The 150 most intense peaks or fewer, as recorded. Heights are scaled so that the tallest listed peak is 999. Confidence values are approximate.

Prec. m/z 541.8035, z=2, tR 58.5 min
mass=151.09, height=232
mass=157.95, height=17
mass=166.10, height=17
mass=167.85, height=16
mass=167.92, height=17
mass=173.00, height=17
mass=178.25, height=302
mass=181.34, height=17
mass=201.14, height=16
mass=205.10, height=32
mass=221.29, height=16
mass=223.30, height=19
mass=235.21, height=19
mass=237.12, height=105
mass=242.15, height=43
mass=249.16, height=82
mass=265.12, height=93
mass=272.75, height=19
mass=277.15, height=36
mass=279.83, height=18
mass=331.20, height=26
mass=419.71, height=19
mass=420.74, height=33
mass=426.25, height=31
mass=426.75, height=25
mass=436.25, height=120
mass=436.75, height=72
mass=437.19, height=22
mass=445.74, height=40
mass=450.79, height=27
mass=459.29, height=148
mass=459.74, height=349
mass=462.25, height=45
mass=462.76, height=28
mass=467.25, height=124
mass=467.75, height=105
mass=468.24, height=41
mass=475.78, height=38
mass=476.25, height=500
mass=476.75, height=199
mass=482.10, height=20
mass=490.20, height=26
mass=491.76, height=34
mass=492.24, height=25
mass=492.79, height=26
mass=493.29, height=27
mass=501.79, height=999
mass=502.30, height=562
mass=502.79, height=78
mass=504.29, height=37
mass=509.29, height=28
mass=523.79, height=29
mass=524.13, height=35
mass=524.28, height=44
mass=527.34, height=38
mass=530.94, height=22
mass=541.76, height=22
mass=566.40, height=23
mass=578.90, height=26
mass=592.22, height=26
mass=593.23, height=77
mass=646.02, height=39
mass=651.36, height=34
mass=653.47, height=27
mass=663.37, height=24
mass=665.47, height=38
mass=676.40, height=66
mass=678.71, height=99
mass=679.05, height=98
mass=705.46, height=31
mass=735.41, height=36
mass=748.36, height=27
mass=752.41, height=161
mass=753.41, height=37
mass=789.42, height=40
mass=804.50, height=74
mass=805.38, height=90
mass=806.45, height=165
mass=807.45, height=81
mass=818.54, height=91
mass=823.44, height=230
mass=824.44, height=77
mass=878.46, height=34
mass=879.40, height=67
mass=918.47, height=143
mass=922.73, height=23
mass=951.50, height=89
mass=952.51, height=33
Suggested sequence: LYARFTAQI
Match confidence: high
Theoretical neutral mass: 1081.5920 Da
Mass error: +0.4 ppm
Bonds covered: 7 of 8
From protein: Menin (MEN1, O00255)
Protein's organism: Homo sapiens
Observed mass: 1081.592 Da
Order not shown by the fragments: L1-Y2
Identified fragments: y3 +AQI 331.20 | y6 +RFT 735.41 | y7 +A 806.45 | b2 +LY 277.15 | b4 +AR 504.29 | b5 +F 651.36 | b6 +T 752.41 | b7 +A 823.44 | b8 +Q 951.50 | b8(2+) 476.25 | y2-H2O 242.15 | y7-NH3 789.42 | b8-H2O(2+) 467.25 | a2 249.16 | b8-H2O(2+) iso1 467.75 | b8(2+) iso1 476.75 | b6 iso1 753.41 | y7 iso1 807.45 | b7 iso1 824.44 | b8 iso1 952.51
Probable co-eluting peptide: TYLKAVKLF (2+, m/z 541.83): b2 265.12 | b6 676.40 | y6 705.46 | b7 804.50 | y7 818.54

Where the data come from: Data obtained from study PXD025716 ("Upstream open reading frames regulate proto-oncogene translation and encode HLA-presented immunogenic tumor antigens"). Derived from Homo sapiens. The sample: material: CD34-enriched hematopoietic progenitor cells from mobilized blood; clinical group: benign (no hematological malignancy); extract: HLA class I peptides (W6/32 immunoaffinity); method: nano-LC-MS/MS, Orbitrap Fusion Lumos, CID, positive. No protease was added before measurement. Fragmentation was done with CID.